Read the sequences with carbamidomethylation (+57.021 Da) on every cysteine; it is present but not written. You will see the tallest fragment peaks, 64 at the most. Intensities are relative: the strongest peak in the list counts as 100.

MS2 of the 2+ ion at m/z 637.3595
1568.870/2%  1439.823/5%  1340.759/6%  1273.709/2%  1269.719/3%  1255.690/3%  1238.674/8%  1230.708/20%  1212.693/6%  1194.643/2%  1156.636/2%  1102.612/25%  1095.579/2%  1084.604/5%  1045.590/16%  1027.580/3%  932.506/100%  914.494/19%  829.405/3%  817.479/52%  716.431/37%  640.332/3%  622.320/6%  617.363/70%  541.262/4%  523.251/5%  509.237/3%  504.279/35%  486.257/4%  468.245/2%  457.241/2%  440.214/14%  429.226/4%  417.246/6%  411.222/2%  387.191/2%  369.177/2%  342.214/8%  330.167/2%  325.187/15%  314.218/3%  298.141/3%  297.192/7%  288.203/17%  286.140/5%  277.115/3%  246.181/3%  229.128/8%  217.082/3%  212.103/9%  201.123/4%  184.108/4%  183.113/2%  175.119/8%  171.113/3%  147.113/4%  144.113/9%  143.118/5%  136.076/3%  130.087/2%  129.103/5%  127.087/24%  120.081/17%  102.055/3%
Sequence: K(carb)GIDTVLSELR [85%]
Mass error: +0.5 ppm | Bond coverage: 10 of 10 | Observed mass: 1272.704 Da
Ion assignments: 932.51 [y8], 617.36 [y5], 817.48 [y7], 716.43 [y6], 504.28 [y4], 1102.61 [y10], 914.49 [y8-H2O], 288.20 [y2], 1045.59 [y9], 325.19 [b3-NH3], 440.21 [b4-NH3], 212.10 [b2-NH3], 144.11 [a1], 175.12 [y1], 342.21 [b3], 229.13 [b2], 417.25 [y3], 286.14 [internal-GID], 143.12 [internal-GI-CO], 1084.60 [y10-H2O], 201.12 [internal-TV], 541.26 [b5-NH3], 102.06 [imm E], 640.33 [b6-NH3], 171.11 [internal-GI], 1027.58 [y9-H2O], 217.08 [internal-DT], 314.22 [a3], 183.11 [internal-TV-H2O], 1273.71 [prec], 330.17 [internal-IDT], 387.19 [internal-GIDT], 457.24 [b4]

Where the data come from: The specimen is from Enterobacter cloacae. Sample conditions: strain: ATCC 23355; material: cell lysate; extract: streptavidin enrichment of click-labelled proteins. Proteins were subjected to digestion with trypsin. The data come from Q Exactive Plus. The software merged each recognised isotope cluster into one peak at charge 1.